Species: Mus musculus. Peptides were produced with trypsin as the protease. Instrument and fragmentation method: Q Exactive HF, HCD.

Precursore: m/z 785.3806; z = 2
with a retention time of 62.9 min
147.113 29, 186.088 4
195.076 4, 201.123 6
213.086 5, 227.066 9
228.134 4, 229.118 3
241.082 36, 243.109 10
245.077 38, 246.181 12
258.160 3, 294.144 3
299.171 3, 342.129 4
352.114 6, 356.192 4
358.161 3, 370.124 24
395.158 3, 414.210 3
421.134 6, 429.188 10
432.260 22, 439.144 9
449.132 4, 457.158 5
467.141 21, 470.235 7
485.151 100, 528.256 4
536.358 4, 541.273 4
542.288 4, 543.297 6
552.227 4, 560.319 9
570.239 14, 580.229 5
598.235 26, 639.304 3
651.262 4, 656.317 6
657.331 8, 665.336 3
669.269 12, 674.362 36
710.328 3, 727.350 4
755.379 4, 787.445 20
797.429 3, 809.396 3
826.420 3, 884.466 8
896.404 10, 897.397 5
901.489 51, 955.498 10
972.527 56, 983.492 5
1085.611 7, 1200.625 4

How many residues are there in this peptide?
Number of residues: 13.

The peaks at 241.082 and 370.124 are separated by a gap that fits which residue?
That is a gap of 129.042, so it matches glutamate (E) (residue mass 129.043).

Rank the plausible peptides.
[Gln->pyro-Glu]-QEEDLANINQWVK, confident

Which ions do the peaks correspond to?
147.113 is y1+, 186.088 is internal AN, 201.123 is internal DL-CO, 213.086 is a2+, 227.066 is internal ED-H2O, 228.134 is internal NI, 229.118 is internal DL, 241.082 is b2+, 243.109 is internal NQ, 245.077 is internal ED, 246.181 is y2+, 299.171 is internal LAN, 342.129 is a3+, 352.114 is b3-H2O+, 356.192 is internal INQ, 358.161 is internal EDL, 370.124 is b3+, 414.210 is internal QWV, 429.188 is internal NQW, 432.260 is y3+, 457.158 is a4+, 467.141 is b4-H2O+, 470.235 is internal NINQ, 485.151 is b4+, 528.256 is internal NQWV, 543.297 is y4-NH3+, 560.319 is y4+, 570.239 is a5+, 580.229 is b5-H2O+, 598.235 is b5+, 651.262 is b6-H2O+, 657.331 is y5-NH3+, 665.336 is y11++, 669.269 is b6+, 674.362 is y5+, 787.445 is y6+, 884.466 is y7-NH3+, 896.404 is b8+, 901.489 is y7+, 955.498 is y8-NH3+, 972.527 is y8+, 1085.611 is y9+

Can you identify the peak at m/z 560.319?
m/z 560.319 is y4+: the last 4 residues (QWVK), charge 1+.

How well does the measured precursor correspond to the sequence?
With a calculated m/z of 785.3808, the error comes to -0.3 ppm.

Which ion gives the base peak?
The ion b4+ accounts for m/z 485.151: the first 4 residues (QEED), charge 1+.

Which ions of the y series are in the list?
y1, y2, y3, y4, y5, y6, y7, y8, y9 and y11.